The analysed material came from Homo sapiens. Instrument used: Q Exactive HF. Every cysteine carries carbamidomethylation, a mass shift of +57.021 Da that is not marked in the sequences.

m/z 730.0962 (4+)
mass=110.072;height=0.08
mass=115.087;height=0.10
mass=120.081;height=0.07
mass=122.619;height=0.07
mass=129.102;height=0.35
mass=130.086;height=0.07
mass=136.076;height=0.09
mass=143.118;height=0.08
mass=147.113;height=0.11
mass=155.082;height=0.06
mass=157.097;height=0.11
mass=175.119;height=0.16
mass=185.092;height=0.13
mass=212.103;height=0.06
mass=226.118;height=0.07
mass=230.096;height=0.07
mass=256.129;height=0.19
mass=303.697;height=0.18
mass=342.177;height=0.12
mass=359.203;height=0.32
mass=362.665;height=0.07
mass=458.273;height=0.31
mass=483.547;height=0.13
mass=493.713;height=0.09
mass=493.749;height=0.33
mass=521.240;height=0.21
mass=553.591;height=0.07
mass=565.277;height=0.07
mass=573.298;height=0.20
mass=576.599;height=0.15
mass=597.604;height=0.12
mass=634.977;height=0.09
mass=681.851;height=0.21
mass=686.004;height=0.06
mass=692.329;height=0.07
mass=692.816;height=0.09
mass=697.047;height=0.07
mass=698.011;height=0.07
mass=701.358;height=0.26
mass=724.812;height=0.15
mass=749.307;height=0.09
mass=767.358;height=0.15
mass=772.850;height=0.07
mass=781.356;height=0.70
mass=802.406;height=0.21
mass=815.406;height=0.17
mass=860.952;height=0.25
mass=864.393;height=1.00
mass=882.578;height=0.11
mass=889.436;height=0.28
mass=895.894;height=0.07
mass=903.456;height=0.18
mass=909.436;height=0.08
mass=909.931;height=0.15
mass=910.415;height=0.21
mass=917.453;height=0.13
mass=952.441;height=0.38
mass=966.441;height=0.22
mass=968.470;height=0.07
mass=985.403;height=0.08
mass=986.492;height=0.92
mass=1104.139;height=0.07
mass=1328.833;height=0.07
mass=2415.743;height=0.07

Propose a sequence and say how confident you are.
1. GRRS[Phospho]PDSCRPQALPCLPSTQDVPSR (confidence 95%)

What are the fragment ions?
157.097 is internal-PS-CO; 175.119 is y(1); 185.092 is internal-PS; 226.118 is internal-PQ; 342.177 is y(3)-NH3; 359.203 is y(3); 458.273 is y(4); 483.547 is b(12)^3; 493.749 is y(9)^2; 521.240 is b(13)^3; 553.591 is b(14)^3; 573.298 is y(5); 701.358 is y(6); 724.812 is b(12)^2; 749.307 is b(6); 772.850 is b(13)-NH3^2; 781.356 is b(13)^2; 802.406 is y(7); 889.436 is y(8); 917.453 is b(16)-H3PO4^2; 966.441 is b(16)^2; 986.492 is y(9)

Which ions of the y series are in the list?
y1, y3, y4, y5, y6, y7, y8 and y9.

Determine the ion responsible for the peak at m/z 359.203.
At m/z 359.203 the ion is y(3), which denotes the last 3 residues (PSR), charge 1+.

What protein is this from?
Inversin (INVS, Q9Y283), residues 611 to 635.

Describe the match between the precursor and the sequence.
The mass error is +2.5 ppm, as the calculated m/z is 730.0944.